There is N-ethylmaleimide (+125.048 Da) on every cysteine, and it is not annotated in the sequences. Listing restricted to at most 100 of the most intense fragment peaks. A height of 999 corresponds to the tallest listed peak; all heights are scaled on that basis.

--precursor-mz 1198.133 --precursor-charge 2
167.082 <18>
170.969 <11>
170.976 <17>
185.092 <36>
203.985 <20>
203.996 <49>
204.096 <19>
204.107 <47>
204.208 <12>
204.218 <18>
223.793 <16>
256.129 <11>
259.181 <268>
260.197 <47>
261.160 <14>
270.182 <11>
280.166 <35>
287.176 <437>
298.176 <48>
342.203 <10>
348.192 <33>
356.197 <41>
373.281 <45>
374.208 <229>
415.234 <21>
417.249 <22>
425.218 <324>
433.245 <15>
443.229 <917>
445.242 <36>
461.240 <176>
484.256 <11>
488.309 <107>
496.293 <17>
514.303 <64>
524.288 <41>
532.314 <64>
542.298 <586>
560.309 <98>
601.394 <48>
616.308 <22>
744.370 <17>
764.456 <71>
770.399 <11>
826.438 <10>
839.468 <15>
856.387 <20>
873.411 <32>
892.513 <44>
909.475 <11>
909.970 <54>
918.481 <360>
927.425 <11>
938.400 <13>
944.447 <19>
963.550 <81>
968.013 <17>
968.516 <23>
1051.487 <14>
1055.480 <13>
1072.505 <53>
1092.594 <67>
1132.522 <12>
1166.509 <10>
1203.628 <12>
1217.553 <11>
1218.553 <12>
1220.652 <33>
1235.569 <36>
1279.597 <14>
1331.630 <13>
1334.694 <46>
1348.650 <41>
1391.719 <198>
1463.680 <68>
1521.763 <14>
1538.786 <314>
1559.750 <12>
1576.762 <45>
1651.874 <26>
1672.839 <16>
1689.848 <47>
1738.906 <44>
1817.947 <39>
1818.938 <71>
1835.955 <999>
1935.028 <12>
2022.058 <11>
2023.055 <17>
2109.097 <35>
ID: (+26)-IFSSVPSIFGNQEAQYIDLIK
Conf.: 0.90
Mods: an acetaldehyde adduct on the N-terminus
Calculated mass: 2394.2471 Da
Share of listed intensity explained: 82%
Cleavages seen: 18 of 20
Precursor neutral mass: 2394.251 Da
Order taken from the database: I1-F2, I20-K21
Ion assignments:
y16 1835.955
b4-H2O 443.229
b5-H2O 542.298
b2 287.176
y16++ 918.481
y13 1538.786
a2 259.181
b3 374.208
y12 1391.719
b4 461.240
y4 488.309
b5 560.309
y8 963.550
y16-NH3 1818.938
y6 764.456
y9 1092.594
a5 532.314
y16-NH3++ 909.970
int PSI 298.176
y5 601.394
y2 260.197
y11 1334.694
y3 373.281
y7 892.513
y15 1738.906
b3-H2O 356.197
y16-H2O 1817.947
int PSIF 445.242
int PS 185.092
y19 2109.097
int PSI-H2O 280.166
y10 1220.652
int SIF 348.192
y14 1651.874
y17++ isotope 968.516
int PSIFGN 616.308
int PS-H2O 167.082
y18 isotope 2023.055
y17++ 968.013
a4 433.245
b8-H2O 839.468
int IF 261.160
y13-NH3 1521.763
y10-NH3 1203.628
y17 1935.028
y16-H2O++ 909.475
y18 2022.058
int IDL 342.203
y14++ 826.438

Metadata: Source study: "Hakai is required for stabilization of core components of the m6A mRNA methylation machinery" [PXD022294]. Organism(s): Drosophila melanogaster. Recorded for this sample: strain: S2R+; material: cells; genotype: control knockdown (lacZ dsRNA). Cleavage enzyme: trypsin. Peptides were fragmented with HCD and the spectra were recorded on Q Exactive Plus.